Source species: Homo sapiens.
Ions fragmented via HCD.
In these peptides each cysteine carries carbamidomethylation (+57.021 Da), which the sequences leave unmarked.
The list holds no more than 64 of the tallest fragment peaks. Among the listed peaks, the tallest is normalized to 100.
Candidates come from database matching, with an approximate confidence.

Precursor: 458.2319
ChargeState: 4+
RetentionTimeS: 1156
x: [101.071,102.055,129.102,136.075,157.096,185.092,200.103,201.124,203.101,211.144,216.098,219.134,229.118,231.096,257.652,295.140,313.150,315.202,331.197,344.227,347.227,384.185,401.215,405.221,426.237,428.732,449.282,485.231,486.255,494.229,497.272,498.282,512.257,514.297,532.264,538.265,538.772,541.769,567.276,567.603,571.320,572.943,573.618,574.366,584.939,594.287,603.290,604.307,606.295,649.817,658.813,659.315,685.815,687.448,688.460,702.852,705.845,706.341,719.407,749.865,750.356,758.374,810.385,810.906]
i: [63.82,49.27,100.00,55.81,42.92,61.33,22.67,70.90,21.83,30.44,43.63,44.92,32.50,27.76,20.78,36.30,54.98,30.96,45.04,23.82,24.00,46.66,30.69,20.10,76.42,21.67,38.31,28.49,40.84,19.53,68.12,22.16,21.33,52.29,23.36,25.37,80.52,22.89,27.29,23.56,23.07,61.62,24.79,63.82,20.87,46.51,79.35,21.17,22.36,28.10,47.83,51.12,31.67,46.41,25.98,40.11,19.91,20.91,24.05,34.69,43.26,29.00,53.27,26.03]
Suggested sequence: IPSQAQEYGHKEN[+0.9840]KIS (0.99)
Modifications: deamidation on N13; Monoisotopic mass: 1828.8955 Da; Precursor error: +1.6 ppm; Bond coverage: 10 of 15; From protein: Semenogelin-2 (SEMG2, Q02383); Species: Homo sapiens; Measured neutral mass: 1828.898 Da; Residues whose order the peaks leave open: S3-Q4, Y8-G9, K11-N13, I15-S16
Assignments: imm. Q = 101.071, imm. E = 102.055, imm. Y = 136.075, y2-H2O = 201.124, b2 = 211.144, y2 = 219.134, internal-PSQ-H2O = 295.140, internal-PSQ = 313.150, y3 = 347.227, internal-PSQA = 384.185, b4 = 426.237, y7 2+ = 428.732, internal-EN[+0.9840]KI = 486.255, b5 = 497.272, y9 2+ = 538.772, y15 3+ = 572.943, y10-H2O 2+ = 594.287, y10 2+ = 603.290, y11-NH3 2+ = 658.813, y11-NH3 2+ 13C = 659.315, y12 2+ = 702.852, y6 = 719.407, y14 2+ = 810.385